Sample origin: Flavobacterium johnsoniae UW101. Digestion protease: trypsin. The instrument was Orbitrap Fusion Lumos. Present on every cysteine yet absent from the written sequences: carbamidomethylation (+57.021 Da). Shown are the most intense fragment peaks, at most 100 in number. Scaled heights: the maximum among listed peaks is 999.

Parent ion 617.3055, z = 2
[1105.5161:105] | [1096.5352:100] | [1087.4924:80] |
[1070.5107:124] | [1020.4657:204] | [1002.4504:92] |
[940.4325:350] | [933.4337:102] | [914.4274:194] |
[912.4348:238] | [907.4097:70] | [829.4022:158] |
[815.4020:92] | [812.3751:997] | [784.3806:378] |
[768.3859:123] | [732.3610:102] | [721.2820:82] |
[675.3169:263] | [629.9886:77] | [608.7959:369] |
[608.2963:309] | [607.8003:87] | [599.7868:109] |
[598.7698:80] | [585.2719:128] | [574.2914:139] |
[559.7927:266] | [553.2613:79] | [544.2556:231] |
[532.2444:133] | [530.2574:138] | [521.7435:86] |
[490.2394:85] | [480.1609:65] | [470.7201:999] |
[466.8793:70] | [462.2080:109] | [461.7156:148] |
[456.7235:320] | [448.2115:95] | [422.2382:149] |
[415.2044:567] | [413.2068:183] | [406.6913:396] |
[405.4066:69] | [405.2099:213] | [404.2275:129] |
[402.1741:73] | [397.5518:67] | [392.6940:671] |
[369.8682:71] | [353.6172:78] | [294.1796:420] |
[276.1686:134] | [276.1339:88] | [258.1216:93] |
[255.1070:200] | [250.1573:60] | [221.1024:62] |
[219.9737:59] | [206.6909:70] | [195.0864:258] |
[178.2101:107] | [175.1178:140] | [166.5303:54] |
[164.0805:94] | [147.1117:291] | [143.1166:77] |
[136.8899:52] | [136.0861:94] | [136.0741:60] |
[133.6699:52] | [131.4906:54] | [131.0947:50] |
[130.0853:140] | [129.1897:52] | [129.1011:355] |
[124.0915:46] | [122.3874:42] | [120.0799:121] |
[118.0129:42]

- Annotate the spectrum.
  * 120.08 = Imm-F
* 129.10 = y1-H2O
* 130.09 = y1-NH3
* 147.11 = y1
* 195.09 = int(GH)
* 255.11 = b2-NH3
* 276.13 = int(QF)
* 276.17 = y2-H2O
* 294.18 = y2
* 402.17 = b3-NH3
* 404.23 = y3-H2O
* 405.21 = y3-NH3
* 406.69 = b7^2
* 422.24 = y3
* 461.72 = b8-H2O^2
* 462.21 = b8-NH3^2
* 470.72 = b8^2
* 490.24 = b4
* 544.26 = b9^2
* 559.79 = y9^2
* 608.30 = precursor-H2O^2
* 608.80 = precursor-NH3^2
* 675.32 = b6
* 784.38 = a7
* 812.38 = b7
* 912.43 = a8
* 940.43 = b8
* 1087.49 = b9

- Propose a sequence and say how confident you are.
  DRFAQGHQFK (very strong)

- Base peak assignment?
  m/z 470.7201 is b8^2: the first 8 residues (DRFAQGHQ), charge 2+.

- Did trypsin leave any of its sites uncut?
  Cleavage did not occur after R2; the total is 1.